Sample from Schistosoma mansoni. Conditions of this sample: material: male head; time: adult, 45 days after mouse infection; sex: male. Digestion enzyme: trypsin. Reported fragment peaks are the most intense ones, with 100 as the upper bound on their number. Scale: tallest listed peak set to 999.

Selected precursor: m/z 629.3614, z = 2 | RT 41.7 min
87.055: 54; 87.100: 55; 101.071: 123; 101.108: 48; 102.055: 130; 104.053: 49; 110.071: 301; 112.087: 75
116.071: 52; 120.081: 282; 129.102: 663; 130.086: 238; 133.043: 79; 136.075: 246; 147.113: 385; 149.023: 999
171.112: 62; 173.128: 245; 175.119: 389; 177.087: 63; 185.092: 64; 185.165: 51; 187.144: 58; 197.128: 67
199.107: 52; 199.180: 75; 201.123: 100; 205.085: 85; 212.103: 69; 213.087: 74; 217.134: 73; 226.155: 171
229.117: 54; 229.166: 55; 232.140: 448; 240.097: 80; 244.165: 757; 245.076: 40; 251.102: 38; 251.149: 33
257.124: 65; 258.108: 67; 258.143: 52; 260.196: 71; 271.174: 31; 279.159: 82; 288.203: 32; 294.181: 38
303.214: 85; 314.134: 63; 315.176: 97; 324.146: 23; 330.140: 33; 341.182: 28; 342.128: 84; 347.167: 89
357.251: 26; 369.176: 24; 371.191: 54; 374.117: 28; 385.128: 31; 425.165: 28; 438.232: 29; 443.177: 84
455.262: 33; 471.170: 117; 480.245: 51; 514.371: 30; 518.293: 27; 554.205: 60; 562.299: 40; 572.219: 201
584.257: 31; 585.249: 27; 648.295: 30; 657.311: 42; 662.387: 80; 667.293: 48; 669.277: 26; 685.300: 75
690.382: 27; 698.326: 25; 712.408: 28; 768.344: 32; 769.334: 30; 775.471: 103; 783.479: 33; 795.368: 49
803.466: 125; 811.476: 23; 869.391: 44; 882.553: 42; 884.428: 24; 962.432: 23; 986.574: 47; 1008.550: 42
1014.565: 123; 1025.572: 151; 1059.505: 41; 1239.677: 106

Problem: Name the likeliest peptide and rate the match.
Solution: WHRPIIPNPK
Estimated probability: 0.99

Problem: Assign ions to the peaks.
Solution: y1+ 147.113, y2+ 244.165, y4+ 455.262, b2+ 324.146, b3+ 480.245, b5+ 690.382, b6+ 803.466, b8+ 1014.565, y1-H2O+ 129.102, y1-NH3+ 130.086, y2-H2O+ 226.155, y3-NH3+ 341.182, y4-NH3+ 438.232, a5+ 662.387, a6+ 775.471, a8+ 986.574, immonium N 87.055, immonium K 101.108, immonium H 110.071, immonium R-NH3 112.087
Likely also present: TVC(+57.02)SHIGNMIK (2+), giving b2+ 201.123, y2+ 260.196, y5+ 562.299, b6+ 698.326, b8+ 869.391, y9+ 1059.505